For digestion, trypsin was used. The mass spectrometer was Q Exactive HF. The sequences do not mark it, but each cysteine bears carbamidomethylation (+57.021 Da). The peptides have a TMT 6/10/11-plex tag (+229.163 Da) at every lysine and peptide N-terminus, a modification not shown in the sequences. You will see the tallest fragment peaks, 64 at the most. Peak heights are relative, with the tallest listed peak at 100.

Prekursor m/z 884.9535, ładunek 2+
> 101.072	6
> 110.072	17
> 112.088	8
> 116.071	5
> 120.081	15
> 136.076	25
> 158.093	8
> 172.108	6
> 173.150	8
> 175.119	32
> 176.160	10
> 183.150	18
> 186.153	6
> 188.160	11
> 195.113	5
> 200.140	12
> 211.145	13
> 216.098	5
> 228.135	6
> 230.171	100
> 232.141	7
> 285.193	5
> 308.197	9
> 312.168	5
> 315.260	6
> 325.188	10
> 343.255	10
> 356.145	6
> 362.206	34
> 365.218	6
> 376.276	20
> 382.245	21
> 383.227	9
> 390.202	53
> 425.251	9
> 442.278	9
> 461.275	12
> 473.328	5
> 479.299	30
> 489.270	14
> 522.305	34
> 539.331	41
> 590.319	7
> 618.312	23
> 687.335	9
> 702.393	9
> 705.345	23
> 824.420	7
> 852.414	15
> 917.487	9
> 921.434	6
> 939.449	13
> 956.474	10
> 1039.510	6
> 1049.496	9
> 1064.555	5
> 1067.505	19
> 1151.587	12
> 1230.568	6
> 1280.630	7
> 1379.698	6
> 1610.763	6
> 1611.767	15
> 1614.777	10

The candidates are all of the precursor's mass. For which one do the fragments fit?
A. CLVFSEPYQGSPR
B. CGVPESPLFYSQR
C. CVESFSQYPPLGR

Candidate C.

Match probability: 0.99
Assignments:
- immonium Q, 101.072
- immonium R-NH3, 112.088
- immonium F, 120.081
- immonium Y, 136.076
- y1-NH3, 158.093
- y1, 175.119
- int(PL-CO), 183.150
- int(PP), 195.113
- int(PL), 211.145
- int(SQ), 216.098
- cleaved tag, 230.171
- y2, 232.141
- int(PPL), 308.197
- a1, 362.206
- int(PPLG), 365.218
- b1, 390.202
- y4-NH3, 425.251
- y4, 442.278
- a2, 461.275
- b2, 489.270
- y5-NH3, 522.305
- y5, 539.331
- a3, 590.319
- b3, 618.312
- b4-H2O, 687.335
- y6, 702.393
- b4, 705.345
- a5, 824.420
- b5, 852.414
- y8, 917.487
- b6-H2O, 921.434
- b6, 939.449
- a7, 1039.510
- b7-H2O, 1049.496
- y9, 1064.555
- b7, 1067.505
- y10, 1151.587
- b8, 1230.568
- y11, 1280.630
- y12, 1379.698